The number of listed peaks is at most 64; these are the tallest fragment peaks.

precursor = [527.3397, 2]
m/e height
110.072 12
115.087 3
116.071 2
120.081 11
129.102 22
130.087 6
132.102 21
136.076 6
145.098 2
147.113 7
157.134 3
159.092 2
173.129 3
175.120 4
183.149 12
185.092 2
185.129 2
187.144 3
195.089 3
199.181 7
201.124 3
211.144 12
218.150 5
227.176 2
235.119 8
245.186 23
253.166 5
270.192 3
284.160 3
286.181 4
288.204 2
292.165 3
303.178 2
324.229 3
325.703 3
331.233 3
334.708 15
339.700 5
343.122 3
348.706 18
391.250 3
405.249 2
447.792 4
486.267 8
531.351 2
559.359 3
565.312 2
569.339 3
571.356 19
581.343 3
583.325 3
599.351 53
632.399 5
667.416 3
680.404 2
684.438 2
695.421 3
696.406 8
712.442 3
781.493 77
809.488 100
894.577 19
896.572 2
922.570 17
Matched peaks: 132.10 y1, 173.13 SL-28 internal, 183.15 LP-28 internal, 201.12 SL internal, 211.14 LP internal, 227.18 y2-18, 245.19 y2, 253.17 b2-17, 270.19 b2, 324.23 LPL internal, 339.70 b6-18^2, 348.71 b6^2, 405.25 b7^2, 486.27 b4, 571.36 a5, 581.34 b5-18, 599.35 b5, 696.41 b6, 781.49 a7, 809.49 b7, 894.58 a8, 922.57 b8
Rank 1: LRESLPLLI
P(correct): 0.99
Runners-up: none
Chemical formula: C49H88N12O13 | Monoisotopic mass: 1052.6594 Da | Precursor error: +5.2 ppm | Matched intensity: 69% | Cleavages seen: 6 of 8 | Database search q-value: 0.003 | Protein match: Small ribosomal subunit protein eS4 (RpS4, P41042) | Organism: Drosophila melanogaster | Neutral mass: 1052.665 Da | Cleavage: one end was not made by the enzyme

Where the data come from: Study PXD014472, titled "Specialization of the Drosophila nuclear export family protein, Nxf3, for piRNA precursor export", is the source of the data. Biological source: Drosophila melanogaster. Conditions of this sample: strain: w1118; material: ovary; genotype: wild type (control); time: 3-5 days old; treatment: Nxf3 immunoprecipitation; extract: anti-Nxf3 immunoprecipitate, on-bead trypsin digest. Protease: trypsin. Instrument: Q Exactive HF (fragmentation by HCD).